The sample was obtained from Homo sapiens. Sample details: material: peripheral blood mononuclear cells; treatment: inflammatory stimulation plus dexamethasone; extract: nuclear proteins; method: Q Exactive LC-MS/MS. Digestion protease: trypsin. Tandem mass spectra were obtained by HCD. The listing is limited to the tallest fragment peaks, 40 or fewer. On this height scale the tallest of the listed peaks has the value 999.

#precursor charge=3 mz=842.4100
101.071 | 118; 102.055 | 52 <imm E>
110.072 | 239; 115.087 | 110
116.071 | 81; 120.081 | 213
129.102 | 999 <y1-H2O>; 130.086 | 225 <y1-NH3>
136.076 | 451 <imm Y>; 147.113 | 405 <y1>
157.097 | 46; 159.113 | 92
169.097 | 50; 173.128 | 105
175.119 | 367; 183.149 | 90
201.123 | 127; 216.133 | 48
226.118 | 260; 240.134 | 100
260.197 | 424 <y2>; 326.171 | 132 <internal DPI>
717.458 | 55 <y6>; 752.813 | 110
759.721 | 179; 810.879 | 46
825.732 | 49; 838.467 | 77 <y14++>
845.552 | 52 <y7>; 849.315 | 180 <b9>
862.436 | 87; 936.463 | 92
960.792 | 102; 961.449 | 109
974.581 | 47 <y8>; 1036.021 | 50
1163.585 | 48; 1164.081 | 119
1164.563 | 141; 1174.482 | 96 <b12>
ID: GGSDDSSKDPIDVNYEKLKTDIK isolated at M+1 [about even, 60%] / GGSDDSSKDPIDVN[+0.9840]YEKLKTDIK [less likely, 30%]
Either deamidation, or the instrument picked a heavier isotope.
Species: Homo sapiens; Observed mass: 2524.208 Da (M+1 peak)